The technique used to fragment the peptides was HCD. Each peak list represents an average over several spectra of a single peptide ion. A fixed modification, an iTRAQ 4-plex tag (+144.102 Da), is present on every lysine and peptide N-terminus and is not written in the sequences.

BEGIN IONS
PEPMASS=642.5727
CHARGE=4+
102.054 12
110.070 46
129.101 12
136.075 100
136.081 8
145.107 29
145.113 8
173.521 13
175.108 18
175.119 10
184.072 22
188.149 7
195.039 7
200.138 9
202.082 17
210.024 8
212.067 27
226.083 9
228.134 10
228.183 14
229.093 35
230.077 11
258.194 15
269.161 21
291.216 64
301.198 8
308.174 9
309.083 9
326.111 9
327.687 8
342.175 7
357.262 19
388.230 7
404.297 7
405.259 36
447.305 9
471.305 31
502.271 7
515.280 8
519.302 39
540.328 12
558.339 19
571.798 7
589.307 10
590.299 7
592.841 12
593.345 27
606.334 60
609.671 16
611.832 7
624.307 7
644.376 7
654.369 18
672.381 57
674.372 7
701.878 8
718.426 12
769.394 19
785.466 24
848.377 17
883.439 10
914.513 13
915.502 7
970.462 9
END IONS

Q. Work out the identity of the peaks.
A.
136.075: immonium Y
291.216: y1
606.334: y4
672.381: b5
519.302: y3
405.259: y2
229.093: int(NN)
471.305: b3
145.107: intact tag
785.466: b6
184.072: int(NS-H2O)
558.339: b4
357.262: b2
769.394: y5
654.369: b5-H2O
202.082: int(NS)
258.194: b1
914.513: b7
540.328: b4-H2O
102.054: immonium E
228.134: int(NL)
589.307: y4-NH3
883.439: y6
200.138: int(NL-CO)
502.271: y3-NH3
342.175: int(NNI)
915.502: b7 isotope
388.230: y2-NH3

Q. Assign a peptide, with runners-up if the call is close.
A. IVNSNLENNINNNSNYSNNK - 0.99

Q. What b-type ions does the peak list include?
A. b1, b2, b3, b4, b5, b6 and b7.

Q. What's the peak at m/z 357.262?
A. What appears at m/z 357.262 is b2, namely the first 2 residues (IV), charge 1+.